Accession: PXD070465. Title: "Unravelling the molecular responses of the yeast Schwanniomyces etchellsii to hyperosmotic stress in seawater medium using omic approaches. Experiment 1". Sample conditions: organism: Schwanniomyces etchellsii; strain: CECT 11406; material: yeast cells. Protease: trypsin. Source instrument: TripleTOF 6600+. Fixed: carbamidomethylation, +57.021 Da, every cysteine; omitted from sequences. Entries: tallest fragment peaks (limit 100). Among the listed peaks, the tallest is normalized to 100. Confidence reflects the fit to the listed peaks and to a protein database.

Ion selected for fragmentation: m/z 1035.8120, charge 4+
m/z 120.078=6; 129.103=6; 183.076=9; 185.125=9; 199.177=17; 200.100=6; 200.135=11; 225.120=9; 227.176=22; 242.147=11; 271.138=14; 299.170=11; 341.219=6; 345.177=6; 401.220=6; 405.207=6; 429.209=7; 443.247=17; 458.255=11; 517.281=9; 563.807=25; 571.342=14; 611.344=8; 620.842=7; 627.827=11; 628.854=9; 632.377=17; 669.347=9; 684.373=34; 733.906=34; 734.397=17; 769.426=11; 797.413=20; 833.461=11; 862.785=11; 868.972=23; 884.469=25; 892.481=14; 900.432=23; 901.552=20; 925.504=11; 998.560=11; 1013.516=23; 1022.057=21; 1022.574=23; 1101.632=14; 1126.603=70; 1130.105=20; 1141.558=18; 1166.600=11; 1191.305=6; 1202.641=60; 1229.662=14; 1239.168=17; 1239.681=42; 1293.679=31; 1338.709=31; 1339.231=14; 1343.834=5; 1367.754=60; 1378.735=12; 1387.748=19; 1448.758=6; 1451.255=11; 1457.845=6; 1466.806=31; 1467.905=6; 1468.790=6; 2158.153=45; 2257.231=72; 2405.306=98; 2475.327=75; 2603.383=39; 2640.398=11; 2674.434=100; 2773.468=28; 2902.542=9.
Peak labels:
- 129.103: y1-H2O
- 199.177: a2
- 227.176: b2
- 271.138: AQA internal
- 299.170: QVA internal
- 341.219: LQV internal
- 345.177: SEK internal
- 405.207: y3-NH3
- 443.247: b4
- 563.807: b10++
- 571.342: b5
- 611.344: b11-H2O++
- 632.377: y5
- 669.347: PSELEL internal
- 684.373: b12++
- 733.906: b13++
- 769.426: b14++
- 833.461: b15++
- 868.972: b16++
- 884.469: b8
- 892.481: y15-NH3++
- 901.552: y7
- 1022.057: y17++
- 1101.632: y9
- 1126.603: b10
- 1202.641: y20++
- 1229.662: y21-NH3++
- 1239.681: b11
- 1293.679: y22-NH3++
- 1367.754: b12
- 1378.735: y24-NH3++
- 1451.255: y25++
- 1457.845: y12
- 1466.806: b13
- 2158.153: y18
- 2257.231: y19
- 2475.327: y21
- 2603.383: y22
- 2674.434: y23
- 2773.468: y24
Likeliest peptide: ILSEKPSELELQVAQAFVDLEQQSDLKAELRPLQFK (confident, 98%)
Mods: none
Formula: C186H303N47O59
Calculated monoisotopic mass: 4139.2154 Da
Intensity explained: 67%
Backbone bonds with an ion: 18 of 35
Precursor neutral mass: 4139.219 Da
Residues the ladder does not order: S3-E4, P6-E8, L9-E10, L20-S24, D25-K27, A28-E29, L30-R31, P32-K36